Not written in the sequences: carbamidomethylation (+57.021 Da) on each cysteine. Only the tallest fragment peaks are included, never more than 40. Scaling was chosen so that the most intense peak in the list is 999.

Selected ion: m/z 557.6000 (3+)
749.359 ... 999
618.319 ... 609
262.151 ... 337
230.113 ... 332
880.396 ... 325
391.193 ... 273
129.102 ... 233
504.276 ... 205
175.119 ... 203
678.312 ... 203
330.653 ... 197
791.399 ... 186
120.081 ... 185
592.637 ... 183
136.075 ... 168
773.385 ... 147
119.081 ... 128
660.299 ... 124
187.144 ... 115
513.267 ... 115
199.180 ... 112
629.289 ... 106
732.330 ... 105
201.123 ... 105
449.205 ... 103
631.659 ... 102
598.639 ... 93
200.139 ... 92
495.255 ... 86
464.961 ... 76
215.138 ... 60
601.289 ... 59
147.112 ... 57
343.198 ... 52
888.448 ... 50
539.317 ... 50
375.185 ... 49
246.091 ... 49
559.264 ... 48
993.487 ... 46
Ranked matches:
- TQLTSM(ox)LMMNLESR, probability 99%
Mods: oxidation on M6 | Error: -3.3 ppm | Share of listed intensity explained: 69% | Backbone bonds with an ion: 10 of 13 | From protein: Mitochondrial-processing peptidase subunit alpha (PMPCA, Q10713) | Order not shown by the fragments: T1-Q2, T4-M6
Ions assigned:
749.359 ... 999 y6
618.319 ... 609 y5
262.151 ... 337 y2
230.113 ... 332 b2
880.396 ... 325 y7
391.193 ... 273 y3
129.102 ... 233 unknown
504.276 ... 205 y4
175.119 ... 203 y1
678.312 ... 203 b6
330.653 ... 197 unknown
791.399 ... 186 b7
120.081 ... 185 unknown
592.637 ... 183 unknown
136.075 ... 168 unknown
773.385 ... 147 b7-18
119.081 ... 128 unknown
660.299 ... 124 b6-18
187.144 ... 115 int. LT-28
513.267 ... 115 b5-18
199.180 ... 112 unknown
629.289 ... 106 unknown
732.330 ... 105 y6-17
201.123 ... 105 unknown
449.205 ... 103 int. LTSM(ox)
631.659 ... 102 unknown
598.639 ... 93 unknown
200.139 ... 92 unknown
495.255 ... 86 unknown
464.961 ... 76 unknown
215.138 ... 60 int. LT
601.289 ... 59 y5-17
147.112 ... 57 unknown
343.198 ... 52 b3
888.448 ... 50 unknown
539.317 ... 50 unknown
375.185 ... 49 y6(2+)
246.091 ... 49 int. MN
559.264 ... 48 unknown
993.487 ... 46 y8

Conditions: Species: Homo sapiens. The proteins underwent trypsin digestion. Fragmentation method: HCD.